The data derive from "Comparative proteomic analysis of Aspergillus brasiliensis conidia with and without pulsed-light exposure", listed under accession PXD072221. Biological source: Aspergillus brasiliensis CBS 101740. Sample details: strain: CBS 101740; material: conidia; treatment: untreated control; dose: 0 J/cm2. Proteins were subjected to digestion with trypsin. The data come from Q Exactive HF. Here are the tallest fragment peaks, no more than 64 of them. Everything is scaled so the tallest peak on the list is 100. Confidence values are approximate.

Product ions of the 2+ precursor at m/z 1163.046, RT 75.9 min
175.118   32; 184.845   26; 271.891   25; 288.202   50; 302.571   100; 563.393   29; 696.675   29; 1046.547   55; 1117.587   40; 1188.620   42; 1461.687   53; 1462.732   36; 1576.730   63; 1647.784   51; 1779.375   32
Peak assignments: 1576.730 -> y15, 1046.547 -> y9, 1647.784 -> y16, 288.202 -> y2, 1188.620 -> y11, 1117.587 -> y10, 175.118 -> y1
Suggested sequence: LTANDYADGSEAASSQLLDDLR, probability 90%
Modified residues: none; Elemental formula: C96H153N27O40; Calculated mass: 2324.0768 Da; Intensity explained: 50%; Cleavages seen: 7 of 21; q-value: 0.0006; Source protein: 2-methylcitrate dehydratase (ASPBRDRAFT_46365, A0A1L9UBK0)